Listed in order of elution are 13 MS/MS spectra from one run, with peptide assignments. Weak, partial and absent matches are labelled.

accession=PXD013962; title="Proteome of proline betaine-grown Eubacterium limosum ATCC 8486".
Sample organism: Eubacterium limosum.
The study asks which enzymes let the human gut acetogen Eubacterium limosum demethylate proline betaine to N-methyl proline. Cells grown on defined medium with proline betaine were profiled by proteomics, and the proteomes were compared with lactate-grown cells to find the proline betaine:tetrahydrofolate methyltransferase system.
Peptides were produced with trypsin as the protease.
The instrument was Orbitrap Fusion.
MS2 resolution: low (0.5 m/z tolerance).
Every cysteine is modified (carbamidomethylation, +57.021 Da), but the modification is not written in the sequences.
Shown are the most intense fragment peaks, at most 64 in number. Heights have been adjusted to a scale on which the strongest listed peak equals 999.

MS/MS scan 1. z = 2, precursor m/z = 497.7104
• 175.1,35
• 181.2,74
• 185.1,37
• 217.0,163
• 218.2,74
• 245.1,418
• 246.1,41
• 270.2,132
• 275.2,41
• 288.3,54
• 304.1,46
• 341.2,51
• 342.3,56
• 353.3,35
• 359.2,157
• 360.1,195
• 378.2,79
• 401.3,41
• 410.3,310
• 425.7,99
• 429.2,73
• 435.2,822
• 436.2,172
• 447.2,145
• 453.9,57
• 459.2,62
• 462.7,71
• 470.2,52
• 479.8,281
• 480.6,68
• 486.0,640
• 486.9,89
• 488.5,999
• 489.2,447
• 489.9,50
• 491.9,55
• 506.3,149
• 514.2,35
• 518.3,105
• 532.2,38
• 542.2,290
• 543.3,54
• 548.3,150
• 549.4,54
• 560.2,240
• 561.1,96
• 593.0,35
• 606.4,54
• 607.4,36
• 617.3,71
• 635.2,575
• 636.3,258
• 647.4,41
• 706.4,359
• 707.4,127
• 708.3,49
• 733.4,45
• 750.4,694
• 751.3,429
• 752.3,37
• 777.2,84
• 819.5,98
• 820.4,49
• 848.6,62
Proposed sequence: DEDSIGCAK (0.99)
Ions assigned: 217.0 -> a2; 245.1 -> b2; 360.1 -> b3; 378.2 -> y3; 435.2 -> y4; 436.2 -> y4 M+1; 447.2 -> b4; 488.5 -> precursor-H2O^2; 532.2 -> a5; 542.2 -> b5-H2O; 543.3 -> b5-H2O M+1; 548.3 -> y5; 549.4 -> y5 M+1; 560.2 -> b5; 561.1 -> b5 M+1; 635.2 -> y6; 636.3 -> y6 M+1; 733.4 -> y7-NH3; 750.4 -> y7; 751.3 -> y7 M+1; 777.2 -> b7

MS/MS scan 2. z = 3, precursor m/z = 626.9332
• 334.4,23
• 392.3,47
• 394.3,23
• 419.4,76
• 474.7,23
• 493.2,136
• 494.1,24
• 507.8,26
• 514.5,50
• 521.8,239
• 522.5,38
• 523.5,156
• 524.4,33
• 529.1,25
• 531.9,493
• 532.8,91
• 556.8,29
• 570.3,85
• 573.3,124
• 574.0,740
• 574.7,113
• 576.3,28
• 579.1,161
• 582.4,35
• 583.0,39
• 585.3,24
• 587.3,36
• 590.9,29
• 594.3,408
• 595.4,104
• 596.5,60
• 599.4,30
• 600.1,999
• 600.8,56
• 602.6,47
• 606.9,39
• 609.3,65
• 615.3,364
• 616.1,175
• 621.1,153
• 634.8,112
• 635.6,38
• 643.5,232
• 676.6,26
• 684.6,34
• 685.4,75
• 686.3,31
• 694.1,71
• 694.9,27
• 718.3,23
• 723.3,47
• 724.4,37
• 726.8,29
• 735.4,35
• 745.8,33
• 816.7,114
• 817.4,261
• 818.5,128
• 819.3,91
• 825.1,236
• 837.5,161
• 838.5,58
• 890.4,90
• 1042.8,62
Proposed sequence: VMGNHYDPQNETTCGR (0.99)
Ions assigned: 392.3 -> y3; 493.2 -> y4; 494.1 -> y4 M+1; 521.8 -> b9^2; 531.9 -> y9^2; 576.3 -> y5-H2O; 579.1 -> b10^2; 594.3 -> y5; 595.4 -> y5 M+1; 621.1 -> precursor-H2O^3; 643.5 -> b11^2; 694.1 -> b12^2; 723.3 -> y6; 817.4 -> b7; 818.5 -> b7 M+1; 825.1 -> y14^2; 837.5 -> y7; 838.5 -> y7 M+1; 890.4 -> y15^2

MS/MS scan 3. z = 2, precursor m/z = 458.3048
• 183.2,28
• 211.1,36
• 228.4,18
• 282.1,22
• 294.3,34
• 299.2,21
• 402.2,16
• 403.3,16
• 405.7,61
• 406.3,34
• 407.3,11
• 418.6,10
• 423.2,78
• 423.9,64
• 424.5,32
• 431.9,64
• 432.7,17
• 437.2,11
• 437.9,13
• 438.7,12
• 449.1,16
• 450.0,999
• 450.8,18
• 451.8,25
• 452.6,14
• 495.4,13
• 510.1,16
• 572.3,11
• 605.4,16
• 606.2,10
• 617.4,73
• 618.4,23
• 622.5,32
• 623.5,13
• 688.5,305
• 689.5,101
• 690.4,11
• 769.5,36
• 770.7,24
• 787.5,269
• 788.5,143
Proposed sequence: KVAPILFK (0.99)
Ions assigned: 211.1 -> b2-NH3; 294.3 -> y2; 299.2 -> b3; 617.4 -> y5; 618.4 -> y5 M+1; 622.5 -> b6; 623.5 -> b6 M+1; 688.5 -> y6; 689.5 -> y6 M+1; 769.5 -> b7; 787.5 -> y7; 788.5 -> y7 M+1

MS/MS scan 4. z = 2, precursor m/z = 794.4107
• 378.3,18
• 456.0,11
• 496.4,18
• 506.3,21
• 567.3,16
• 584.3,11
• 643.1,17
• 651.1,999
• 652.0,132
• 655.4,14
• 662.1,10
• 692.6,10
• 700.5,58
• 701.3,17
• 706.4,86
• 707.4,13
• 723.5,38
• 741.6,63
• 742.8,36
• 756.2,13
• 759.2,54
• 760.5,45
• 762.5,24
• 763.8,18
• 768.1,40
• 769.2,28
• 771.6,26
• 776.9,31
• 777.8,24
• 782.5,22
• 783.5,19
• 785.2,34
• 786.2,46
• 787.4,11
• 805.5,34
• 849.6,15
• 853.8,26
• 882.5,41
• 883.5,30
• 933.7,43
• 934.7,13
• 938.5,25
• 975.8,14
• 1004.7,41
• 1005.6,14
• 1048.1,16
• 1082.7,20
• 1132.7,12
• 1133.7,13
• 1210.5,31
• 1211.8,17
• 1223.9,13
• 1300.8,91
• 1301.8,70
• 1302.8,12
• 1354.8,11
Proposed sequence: GMVPAQAQVSLQGSSK (0.99)
Ions assigned: 506.3 -> y5; 651.1 -> y13^2; 700.5 -> y14^2; 706.4 -> y7; 707.4 -> y7 M+1; 805.5 -> y8; 882.5 -> b9; 933.7 -> y9; 934.7 -> y9 M+1; 1004.7 -> y10; 1005.6 -> y10 M+1; 1082.7 -> b11; 1210.5 -> b12; 1300.8 -> y13; 1301.8 -> y13 M+1

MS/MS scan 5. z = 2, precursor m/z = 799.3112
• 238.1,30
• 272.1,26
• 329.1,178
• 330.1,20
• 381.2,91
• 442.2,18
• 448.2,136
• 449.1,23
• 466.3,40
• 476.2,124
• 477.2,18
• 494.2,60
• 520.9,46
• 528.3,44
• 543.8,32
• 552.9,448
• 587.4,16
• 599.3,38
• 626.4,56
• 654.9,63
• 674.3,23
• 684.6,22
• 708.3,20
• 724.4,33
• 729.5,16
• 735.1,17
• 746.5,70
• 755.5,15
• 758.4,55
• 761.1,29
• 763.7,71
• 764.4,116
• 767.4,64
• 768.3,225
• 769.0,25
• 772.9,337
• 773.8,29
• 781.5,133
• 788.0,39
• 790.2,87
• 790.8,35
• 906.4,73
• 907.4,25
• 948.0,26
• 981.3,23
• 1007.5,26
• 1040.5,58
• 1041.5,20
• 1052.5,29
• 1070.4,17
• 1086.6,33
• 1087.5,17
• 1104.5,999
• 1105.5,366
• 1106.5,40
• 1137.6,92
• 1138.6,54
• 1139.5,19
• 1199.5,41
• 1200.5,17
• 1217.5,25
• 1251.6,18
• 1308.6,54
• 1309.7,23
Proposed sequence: ECGFPTCM(ox)AFSM(ox)K (0.99)
Ions assigned: 272.1 -> b2-H2O; 329.1 -> b3-H2O; 381.2 -> y3; 466.3 -> a4; 476.2 -> b4-H2O; 477.2 -> b4-H2O M+1; 494.2 -> b4; 528.3 -> y4; 552.9 -> y9^2; 599.3 -> y5; 626.4 -> y10^2; 654.9 -> y11^2; 674.3 -> b6-H2O; 746.5 -> y6; 790.2 -> precursor-H2O^2; 906.4 -> y7; 907.4 -> y7 M+1; 981.3 -> b8-H2O; 1007.5 -> y8; 1052.5 -> b9-H2O; 1070.4 -> b9; 1086.6 -> y9-H2O; 1104.5 -> y9; 1105.5 -> y9 M+1; 1199.5 -> b10-H2O; 1200.5 -> b10-H2O M+1; 1217.5 -> b10; 1308.6 -> y11; 1309.7 -> y11 M+1

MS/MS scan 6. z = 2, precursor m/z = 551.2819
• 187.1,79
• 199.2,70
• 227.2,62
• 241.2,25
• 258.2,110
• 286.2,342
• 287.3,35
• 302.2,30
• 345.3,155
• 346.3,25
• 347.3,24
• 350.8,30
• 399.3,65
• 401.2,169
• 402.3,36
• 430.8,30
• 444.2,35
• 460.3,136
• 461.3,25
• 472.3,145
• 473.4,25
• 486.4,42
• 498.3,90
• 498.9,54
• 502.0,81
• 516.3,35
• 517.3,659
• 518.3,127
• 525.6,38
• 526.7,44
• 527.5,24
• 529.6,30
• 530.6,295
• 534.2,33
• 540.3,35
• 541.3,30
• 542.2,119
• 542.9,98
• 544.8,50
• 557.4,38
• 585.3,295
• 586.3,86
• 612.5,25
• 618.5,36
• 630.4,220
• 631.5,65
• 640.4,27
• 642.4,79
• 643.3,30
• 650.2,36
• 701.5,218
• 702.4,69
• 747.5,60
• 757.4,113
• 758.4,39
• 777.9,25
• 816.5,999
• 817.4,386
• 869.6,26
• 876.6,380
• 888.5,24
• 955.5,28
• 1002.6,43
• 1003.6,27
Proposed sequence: VWDALGDPTK (0.99)
Ions assigned: 258.2 -> a2; 286.2 -> b2; 345.3 -> y3; 401.2 -> b3; 402.3 -> b3 M+1; 444.2 -> a4; 460.3 -> y4; 461.3 -> y4 M+1; 472.3 -> b4; 473.4 -> b4 M+1; 502.0 -> y9^2; 517.3 -> y5; 518.3 -> y5 M+1; 542.2 -> precursor-H2O^2; 557.4 -> a5; 585.3 -> b5; 586.3 -> b5 M+1; 630.4 -> y6; 631.5 -> y6 M+1; 642.4 -> b6; 643.3 -> b6 M+1; 701.5 -> y7; 702.4 -> y7 M+1; 757.4 -> b7; 758.4 -> b7 M+1; 816.5 -> y8; 817.4 -> y8 M+1; 955.5 -> b9; 1002.6 -> y9; 1003.6 -> y9 M+1

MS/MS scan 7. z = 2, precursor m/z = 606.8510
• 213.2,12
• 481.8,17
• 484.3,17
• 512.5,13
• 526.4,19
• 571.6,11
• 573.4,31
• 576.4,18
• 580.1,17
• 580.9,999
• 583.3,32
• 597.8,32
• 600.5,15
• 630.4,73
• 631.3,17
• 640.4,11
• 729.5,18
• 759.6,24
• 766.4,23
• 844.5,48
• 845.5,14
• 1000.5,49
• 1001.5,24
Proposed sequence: IVGVDVGPSITR (0.90)
Ions assigned: 213.2 -> b2; 484.3 -> b5; 573.4 -> y5; 583.3 -> b6; 597.8 -> precursor-H2O^2; 630.4 -> y6; 631.3 -> y6 M+1; 640.4 -> b7; 844.5 -> y8; 845.5 -> y8 M+1; 1000.5 -> y10; 1001.5 -> y10 M+1

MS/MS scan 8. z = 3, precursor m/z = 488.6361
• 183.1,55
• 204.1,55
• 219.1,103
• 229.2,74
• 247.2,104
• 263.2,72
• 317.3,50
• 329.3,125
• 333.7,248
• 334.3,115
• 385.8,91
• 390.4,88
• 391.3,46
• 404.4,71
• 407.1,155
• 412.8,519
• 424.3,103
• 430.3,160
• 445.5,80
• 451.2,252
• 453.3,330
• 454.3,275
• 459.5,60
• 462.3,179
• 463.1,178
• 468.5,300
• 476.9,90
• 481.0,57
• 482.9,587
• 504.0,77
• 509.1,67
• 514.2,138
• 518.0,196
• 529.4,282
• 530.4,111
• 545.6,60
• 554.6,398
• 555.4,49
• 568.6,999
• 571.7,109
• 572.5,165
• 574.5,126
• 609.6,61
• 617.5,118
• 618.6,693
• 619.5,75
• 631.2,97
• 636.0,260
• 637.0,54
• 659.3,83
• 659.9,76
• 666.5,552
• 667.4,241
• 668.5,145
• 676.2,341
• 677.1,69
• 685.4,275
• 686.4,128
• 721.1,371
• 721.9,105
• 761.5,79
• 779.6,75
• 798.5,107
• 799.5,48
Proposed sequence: LDKTNIIHVIIGK (0.99)
Ions assigned: 204.1 -> y2; 229.2 -> b2; 317.3 -> y3; 329.3 -> a3; 333.7 -> y6^2; 390.4 -> y7^2; 412.8 -> y11^3; 430.3 -> y4; 468.5 -> b8^2; 482.9 -> precursor-H2O^3; 504.0 -> y9^2; 518.0 -> b9^2; 529.4 -> y5; 530.4 -> y5 M+1; 554.6 -> y10^2; 574.5 -> b10^2; 618.6 -> y11^2; 631.2 -> b11^2; 666.5 -> y6; 667.4 -> y6 M+1; 676.2 -> y12^2; 685.4 -> b6; 686.4 -> b6 M+1; 779.6 -> y7; 798.5 -> b7; 799.5 -> b7 M+1

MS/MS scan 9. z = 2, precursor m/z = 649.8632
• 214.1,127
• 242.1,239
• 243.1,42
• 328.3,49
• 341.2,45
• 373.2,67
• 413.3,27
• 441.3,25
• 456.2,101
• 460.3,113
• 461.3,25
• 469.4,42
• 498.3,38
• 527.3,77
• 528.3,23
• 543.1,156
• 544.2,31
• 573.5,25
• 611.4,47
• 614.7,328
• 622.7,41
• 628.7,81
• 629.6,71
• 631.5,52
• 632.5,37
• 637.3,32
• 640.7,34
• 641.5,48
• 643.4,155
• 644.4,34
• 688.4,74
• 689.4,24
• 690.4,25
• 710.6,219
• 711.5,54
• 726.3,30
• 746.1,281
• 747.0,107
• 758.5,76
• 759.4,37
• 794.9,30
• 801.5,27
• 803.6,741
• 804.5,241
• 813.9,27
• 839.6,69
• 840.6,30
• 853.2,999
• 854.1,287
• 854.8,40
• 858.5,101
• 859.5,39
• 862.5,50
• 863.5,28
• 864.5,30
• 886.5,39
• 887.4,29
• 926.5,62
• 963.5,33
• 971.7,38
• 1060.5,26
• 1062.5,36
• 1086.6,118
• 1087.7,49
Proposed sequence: VIDLGIDISPEK (0.90)
Ions assigned: 328.3 -> b3; 373.2 -> y3; 413.3 -> a4; 441.3 -> b4; 460.3 -> y4; 461.3 -> y4 M+1; 498.3 -> b5; 611.4 -> b6; 688.4 -> y6; 689.4 -> y6 M+1; 801.5 -> y7; 839.6 -> b8; 858.5 -> y8; 859.5 -> y8 M+1; 926.5 -> b9; 971.7 -> y9; 1086.6 -> y10; 1087.7 -> y10 M+1

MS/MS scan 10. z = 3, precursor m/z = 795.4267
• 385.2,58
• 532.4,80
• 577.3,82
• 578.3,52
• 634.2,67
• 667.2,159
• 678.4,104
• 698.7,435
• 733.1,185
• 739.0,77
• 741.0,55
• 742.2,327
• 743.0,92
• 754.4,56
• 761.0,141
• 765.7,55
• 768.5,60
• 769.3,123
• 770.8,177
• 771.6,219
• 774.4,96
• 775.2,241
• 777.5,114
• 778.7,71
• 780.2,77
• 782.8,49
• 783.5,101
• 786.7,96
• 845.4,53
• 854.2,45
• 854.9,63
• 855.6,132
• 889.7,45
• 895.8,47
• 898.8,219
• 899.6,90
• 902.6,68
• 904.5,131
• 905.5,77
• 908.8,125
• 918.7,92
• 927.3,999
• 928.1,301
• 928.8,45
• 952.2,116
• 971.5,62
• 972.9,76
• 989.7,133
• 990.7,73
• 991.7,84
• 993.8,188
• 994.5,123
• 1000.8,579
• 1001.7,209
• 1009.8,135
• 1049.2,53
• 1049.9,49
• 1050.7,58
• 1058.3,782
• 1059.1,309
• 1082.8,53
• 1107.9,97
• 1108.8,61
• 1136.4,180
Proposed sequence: LGVDFGSLLSGPHTVLLTGGMGAGK (0.99)
Ions assigned: 385.2 -> b4; 532.4 -> b5; 577.3 -> y7; 678.4 -> y8; 698.7 -> y15^2; 741.0 -> b15^2; 742.2 -> y16^2; 774.4 -> y9-NH3; 854.2 -> b17^2; 854.9 -> y18^2; 898.8 -> y19^2; 902.6 -> b9; 904.5 -> y10 or b18^2; 927.3 -> y20^2; 971.5 -> b10-H2O; 989.7 -> b10; 990.7 -> b10 M+1; 991.7 -> y21-H2O^2; 1000.8 -> y21^2; 1058.3 -> y22^2; 1107.9 -> y23^2; 1136.4 -> y24^2

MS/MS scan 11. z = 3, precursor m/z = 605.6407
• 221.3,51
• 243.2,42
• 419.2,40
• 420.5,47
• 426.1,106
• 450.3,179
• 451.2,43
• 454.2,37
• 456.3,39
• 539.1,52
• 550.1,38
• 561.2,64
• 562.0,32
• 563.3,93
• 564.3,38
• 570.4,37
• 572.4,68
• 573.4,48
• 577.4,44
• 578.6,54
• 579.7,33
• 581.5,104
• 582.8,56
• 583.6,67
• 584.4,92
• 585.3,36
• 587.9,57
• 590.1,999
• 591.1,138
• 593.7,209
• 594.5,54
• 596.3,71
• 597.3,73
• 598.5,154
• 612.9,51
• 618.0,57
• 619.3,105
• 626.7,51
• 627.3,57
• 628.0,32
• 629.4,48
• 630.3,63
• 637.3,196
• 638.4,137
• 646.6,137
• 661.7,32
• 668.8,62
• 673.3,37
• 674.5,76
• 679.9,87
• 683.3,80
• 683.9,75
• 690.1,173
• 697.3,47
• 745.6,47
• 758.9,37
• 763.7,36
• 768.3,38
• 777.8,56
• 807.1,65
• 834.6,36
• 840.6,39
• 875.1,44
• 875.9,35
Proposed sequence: SDSFSIGPIANYLFQR (0.99)
Ions assigned: 419.2 -> b4-H2O; 450.3 -> y3; 451.2 -> y3 M+1; 563.3 -> y4; 564.3 -> y4 M+1; 590.1 -> y10^2; 619.3 -> b6-H2O; 637.3 -> b6; 646.6 -> y11^2; 683.3 -> b13^2; 690.1 -> y12^2; 840.6 -> y6

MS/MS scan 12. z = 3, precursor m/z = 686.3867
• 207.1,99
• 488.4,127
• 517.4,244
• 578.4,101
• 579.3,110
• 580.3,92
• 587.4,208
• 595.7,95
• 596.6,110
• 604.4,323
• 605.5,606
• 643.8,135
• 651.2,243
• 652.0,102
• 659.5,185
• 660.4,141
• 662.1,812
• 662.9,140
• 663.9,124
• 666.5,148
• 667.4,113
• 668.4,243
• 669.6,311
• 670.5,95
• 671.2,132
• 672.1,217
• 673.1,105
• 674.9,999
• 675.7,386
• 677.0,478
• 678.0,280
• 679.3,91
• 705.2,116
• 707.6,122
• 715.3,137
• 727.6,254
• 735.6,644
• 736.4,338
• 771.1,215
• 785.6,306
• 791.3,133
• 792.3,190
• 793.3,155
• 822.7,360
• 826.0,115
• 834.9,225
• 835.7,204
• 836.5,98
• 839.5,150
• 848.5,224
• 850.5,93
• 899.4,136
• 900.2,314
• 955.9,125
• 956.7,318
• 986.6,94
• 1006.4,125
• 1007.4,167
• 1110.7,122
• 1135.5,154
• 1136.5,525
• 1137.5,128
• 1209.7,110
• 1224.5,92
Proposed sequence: AFGIVVGAPAGIGVLMSDAALK (0.90)
Ions assigned: 488.4 -> b5; 517.4 -> y5; 587.4 -> b6; 596.6 -> b14-H2O^2; 604.4 -> y6; 605.5 -> b14^2; 662.1 -> b15^2; 672.1 -> y14^2; 707.6 -> y15^2; 727.6 -> b16^2; 735.6 -> y7; 736.4 -> y7 M+1; 771.1 -> b17^2; 785.6 -> y17^2; 834.9 -> y18^2; 848.5 -> y8; 986.6 -> y10-H2O; 1110.7 -> b13; 1209.7 -> b14

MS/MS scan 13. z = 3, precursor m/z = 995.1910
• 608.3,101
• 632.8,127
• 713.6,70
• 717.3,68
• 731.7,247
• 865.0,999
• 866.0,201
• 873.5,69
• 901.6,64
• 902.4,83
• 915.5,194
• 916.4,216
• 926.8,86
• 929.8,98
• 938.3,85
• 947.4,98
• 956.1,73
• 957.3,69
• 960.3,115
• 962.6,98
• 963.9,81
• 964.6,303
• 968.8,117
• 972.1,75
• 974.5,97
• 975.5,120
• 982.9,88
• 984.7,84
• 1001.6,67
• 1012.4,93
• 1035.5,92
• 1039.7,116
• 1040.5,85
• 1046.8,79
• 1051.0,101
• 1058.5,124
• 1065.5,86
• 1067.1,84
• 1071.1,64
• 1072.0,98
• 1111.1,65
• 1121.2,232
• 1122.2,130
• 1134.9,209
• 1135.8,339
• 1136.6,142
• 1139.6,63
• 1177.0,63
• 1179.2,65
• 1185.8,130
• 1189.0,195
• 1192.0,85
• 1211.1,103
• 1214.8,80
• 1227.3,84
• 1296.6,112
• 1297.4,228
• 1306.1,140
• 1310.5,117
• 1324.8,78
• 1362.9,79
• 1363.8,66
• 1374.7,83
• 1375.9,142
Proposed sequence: VPVPTGSLTQLVAVVEGTVTAEQVNEAM(ox)K (0.60)
Ions assigned: 608.3 -> y5; 731.7 -> b15^2; 947.4 -> y8-NH3; 962.6 -> b10-H2O; 964.6 -> y8; 1001.6 -> b21-H2O^2; 1035.5 -> y9; 1189.0 -> b24^2; 1296.6 -> y25^2; 1310.5 -> b26^2; 1362.9 -> b14; 1363.8 -> b14 M+1